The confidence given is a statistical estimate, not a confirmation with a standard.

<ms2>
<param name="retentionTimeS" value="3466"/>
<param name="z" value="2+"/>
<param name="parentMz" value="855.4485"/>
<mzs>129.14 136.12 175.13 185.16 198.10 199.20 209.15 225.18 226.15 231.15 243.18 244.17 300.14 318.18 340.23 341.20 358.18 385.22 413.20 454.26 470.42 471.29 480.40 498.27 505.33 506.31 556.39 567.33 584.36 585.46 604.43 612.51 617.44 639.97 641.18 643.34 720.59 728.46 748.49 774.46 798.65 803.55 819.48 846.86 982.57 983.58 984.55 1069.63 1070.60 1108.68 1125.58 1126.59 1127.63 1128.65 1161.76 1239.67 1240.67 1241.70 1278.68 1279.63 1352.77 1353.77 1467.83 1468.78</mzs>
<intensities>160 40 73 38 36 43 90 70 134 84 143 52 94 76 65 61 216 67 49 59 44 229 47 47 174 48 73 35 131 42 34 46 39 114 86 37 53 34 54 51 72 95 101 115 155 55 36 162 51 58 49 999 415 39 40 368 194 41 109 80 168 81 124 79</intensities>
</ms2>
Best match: NKDLIGSYAMTELVR (prob. 0.99)
Mods: none
Elemental formula: C74H124N20O24S
Calculated monoisotopic mass: 1708.8818 Da
Precursor mass error: +0.4 ppm
Cleavages seen: 11 of 14
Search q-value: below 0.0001
Protein match: Splicing regulator ARVCF (Arvcf, P98203)
Position in protein: 743-757
Taxon: Mus musculus
Precursor neutral mass: 1708.882 Da
Peak identities: 1126.59 y10; 1127.63 y10 iso1; 1239.67 y11; 471.29 b4; 358.18 b3; 1240.67 y11 iso1; 1352.77 y12; 1069.63 y9; 982.57 y8; 243.18 b2; 226.15 b2-NH3; 584.36 b5; 1467.83 y13; 819.48 y7; 1353.77 y12 iso1; 1468.78 y13 iso1; 556.39 a5; 175.13 y1; 798.65 y14^2+; 225.18 b2-H2O; 340.23 b3-H2O; 454.26 b4-NH3; 1108.68 y10-H2O; 983.58 y8 iso1; 748.49 y6; 1070.60 y9 iso1; 498.27 y4-H2O; 585.46 b5 iso1; 136.12 Imm-Y; 617.44 y5; 567.33 b5-NH3; 728.46 b7

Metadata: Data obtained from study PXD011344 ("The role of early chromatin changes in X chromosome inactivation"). The origin of the sample is Mus musculus. Conditions of this sample: strain: TX1072 female embryonic stem cell line or derived clone; material: embryonic stem cell nuclear extract; extract: anti-FLAG immunoprecipitation, on-bead digest. Enzyme: trypsin. Fragment spectra were generated by HCD and measured on Orbitrap Fusion. Low-resolution MS/MS; allow 0.5 m/z on fragment masses.